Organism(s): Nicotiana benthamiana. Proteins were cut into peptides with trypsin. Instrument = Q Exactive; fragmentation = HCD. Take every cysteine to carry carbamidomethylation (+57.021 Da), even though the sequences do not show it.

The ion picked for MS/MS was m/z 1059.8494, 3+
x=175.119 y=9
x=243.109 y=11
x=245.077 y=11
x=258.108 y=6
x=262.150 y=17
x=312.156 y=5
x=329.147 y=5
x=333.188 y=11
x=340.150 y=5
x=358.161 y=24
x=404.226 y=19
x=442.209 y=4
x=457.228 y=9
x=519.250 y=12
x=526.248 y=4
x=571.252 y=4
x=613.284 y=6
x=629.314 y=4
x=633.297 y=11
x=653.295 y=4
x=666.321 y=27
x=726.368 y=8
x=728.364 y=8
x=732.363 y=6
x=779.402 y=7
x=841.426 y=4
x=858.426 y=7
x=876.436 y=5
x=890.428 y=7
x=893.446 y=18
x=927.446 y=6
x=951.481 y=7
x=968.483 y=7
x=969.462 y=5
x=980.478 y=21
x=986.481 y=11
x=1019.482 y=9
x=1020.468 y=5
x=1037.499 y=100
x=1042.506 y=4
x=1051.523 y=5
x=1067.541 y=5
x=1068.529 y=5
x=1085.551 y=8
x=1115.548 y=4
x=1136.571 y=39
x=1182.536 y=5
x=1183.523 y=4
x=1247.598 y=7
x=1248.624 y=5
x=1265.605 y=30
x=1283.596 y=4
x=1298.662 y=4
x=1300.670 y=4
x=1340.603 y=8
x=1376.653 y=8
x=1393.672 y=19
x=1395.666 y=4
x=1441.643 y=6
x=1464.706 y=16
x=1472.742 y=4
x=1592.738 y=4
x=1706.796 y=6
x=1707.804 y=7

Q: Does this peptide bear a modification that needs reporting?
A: No, none to report.

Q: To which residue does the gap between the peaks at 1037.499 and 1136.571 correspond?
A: Observed 99.072, residue mass 99.068, matched to valine (V).

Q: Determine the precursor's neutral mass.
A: It is 3176.526 Da, since (m/z − 1.00728) × 3 gives that value.

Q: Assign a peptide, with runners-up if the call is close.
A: EDIVSSLNQVESAVNQAQEVGSNIFDAASR (near certain)

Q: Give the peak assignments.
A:
175.119  y1
243.109  NQ internal
245.077  b2
258.108  QE internal
262.150  y2
329.147  AQE internal
333.188  y3
340.150  b3-H2O
358.161  b3
404.226  y4
457.228  b4
519.250  y5
526.248  b5-H2O
613.284  b6-H2O
666.321  y6
726.368  b7-H2O
779.402  y7
858.426  b8
893.446  y8
969.462  b9-NH3
980.478  y9
986.481  b9
1019.482  y10-H2O
1020.468  y10-NH3
1037.499  y10
1067.541  b10-H2O
1068.529  b10-NH3
1085.551  b10
1136.571  y11
1247.598  y12-H2O
1265.605  y12
1283.596  b12-H2O
1376.653  y13-NH3
1393.672  y13
1464.706  y14
1706.796  y16
1707.804  y16 iso1

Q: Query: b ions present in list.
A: b2, b3, b4, b8, b9 and b10.

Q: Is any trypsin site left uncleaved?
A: No, none.

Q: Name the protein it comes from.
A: Calcium-sensing receptor (NbCAS, K7ZLE1), residues 70 to 99.

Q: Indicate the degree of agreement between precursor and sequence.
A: Error in ppm: +1.3 (calculated m/z 1059.8480).